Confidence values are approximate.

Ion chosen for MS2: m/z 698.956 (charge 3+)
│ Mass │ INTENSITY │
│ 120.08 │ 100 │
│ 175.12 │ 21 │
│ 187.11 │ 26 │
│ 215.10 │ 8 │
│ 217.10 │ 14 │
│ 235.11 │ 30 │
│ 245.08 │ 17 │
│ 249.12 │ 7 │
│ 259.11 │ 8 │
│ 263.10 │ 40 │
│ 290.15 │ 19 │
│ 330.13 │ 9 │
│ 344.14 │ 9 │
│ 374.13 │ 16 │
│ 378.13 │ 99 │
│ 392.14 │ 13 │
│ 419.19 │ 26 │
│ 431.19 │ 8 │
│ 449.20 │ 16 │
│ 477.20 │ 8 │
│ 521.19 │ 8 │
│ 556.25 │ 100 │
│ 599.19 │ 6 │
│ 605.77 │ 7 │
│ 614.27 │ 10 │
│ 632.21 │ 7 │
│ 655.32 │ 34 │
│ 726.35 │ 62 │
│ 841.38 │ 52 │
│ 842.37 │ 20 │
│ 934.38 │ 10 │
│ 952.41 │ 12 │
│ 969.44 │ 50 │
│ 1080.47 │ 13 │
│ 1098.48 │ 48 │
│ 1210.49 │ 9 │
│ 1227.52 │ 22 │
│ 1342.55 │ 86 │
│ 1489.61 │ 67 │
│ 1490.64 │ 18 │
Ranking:
- FDDVEFDEEQDAVHEDR	firm, 99%
Modifications: none
Intensity explained: 89%
Backbone bonds with an ion: 15 of 16
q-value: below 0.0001
Source protein: 3-hydroxy-3-methylglutaryl CoA synthase (mvaS, A0A0H3JTD9)
Precursor neutral mass: 2093.846 Da
Residues the ladder does not order: F1-D2
What each peak is: imm. F (120.08); y1+ (175.12); int(DV-CO) (187.11); int(DV) (215.10); a2+ (235.11); int(DE) (245.08); b2+ (263.10); y2+ (290.15); int(DDV) (330.13); int(DVE) (344.14); b3+ (378.13); int(EFD) (392.14); y3+ (419.19); a4+ (449.20); b4+ (477.20); int(EFDE) (521.19); y4+ (556.25); y10++ (614.27); y5+ (655.32); y6+ (726.35); y7+ (841.38); y8-NH3+ (952.41); y8+ (969.44); y9-H2O+ (1080.47); y9+ (1098.48); y10-NH3+ (1210.49); y10+ (1227.52); y11+ (1342.55); y12+ (1489.61)

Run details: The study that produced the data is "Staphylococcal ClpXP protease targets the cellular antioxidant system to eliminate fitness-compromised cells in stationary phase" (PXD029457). Biological source: Staphylococcus aureus. Protease used: trypsin. The spectra were recorded on Orbitrap Fusion Lumos.